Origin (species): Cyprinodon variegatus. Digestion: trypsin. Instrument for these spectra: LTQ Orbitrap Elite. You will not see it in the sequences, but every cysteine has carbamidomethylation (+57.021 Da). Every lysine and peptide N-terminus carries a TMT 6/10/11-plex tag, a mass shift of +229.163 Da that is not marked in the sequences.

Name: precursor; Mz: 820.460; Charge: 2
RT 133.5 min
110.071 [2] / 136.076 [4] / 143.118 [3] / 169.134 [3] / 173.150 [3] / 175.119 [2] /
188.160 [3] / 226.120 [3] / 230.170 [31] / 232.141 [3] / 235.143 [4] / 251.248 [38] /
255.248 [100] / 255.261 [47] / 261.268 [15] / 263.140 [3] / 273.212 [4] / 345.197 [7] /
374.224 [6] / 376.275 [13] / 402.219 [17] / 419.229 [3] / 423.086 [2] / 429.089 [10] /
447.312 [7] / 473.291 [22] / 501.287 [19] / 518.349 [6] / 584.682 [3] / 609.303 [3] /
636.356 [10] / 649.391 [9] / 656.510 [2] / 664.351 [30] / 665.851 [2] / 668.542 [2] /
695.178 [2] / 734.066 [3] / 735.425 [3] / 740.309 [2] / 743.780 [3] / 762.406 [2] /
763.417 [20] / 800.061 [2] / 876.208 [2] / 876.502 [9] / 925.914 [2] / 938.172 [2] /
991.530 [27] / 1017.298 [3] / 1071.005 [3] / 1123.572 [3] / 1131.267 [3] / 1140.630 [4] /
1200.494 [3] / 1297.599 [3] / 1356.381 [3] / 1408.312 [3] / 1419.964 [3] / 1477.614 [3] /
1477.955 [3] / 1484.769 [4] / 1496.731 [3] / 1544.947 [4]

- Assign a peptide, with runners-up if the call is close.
  DGVYVLDMAAK, 99%

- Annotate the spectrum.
  - y1+, 376.28
- y2+, 447.31
- y3+, 518.35
- y4+, 649.39
- b1+, 345.20
- b2+, 402.22
- b3+, 501.29
- b4+, 664.35
- b5+, 763.42
- b6+, 876.50
- b7+, 991.53
- a2+, 374.22
- a3+, 473.29
- a4+, 636.36
- a5+, 735.43
- GVYV internal, 419.23
- imm(Y), 136.08
- cleaved tag, 230.17

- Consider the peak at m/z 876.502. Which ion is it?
  At m/z 876.502: b6+, corresponding to the first 6 residues (DGVYVL), charge 1+.

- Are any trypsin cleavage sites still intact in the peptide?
  Count: 0.

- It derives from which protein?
  ATP-citrate synthase (A0A3Q2CBX8), residues 210 to 220; it is shared, with other genes numbering 2.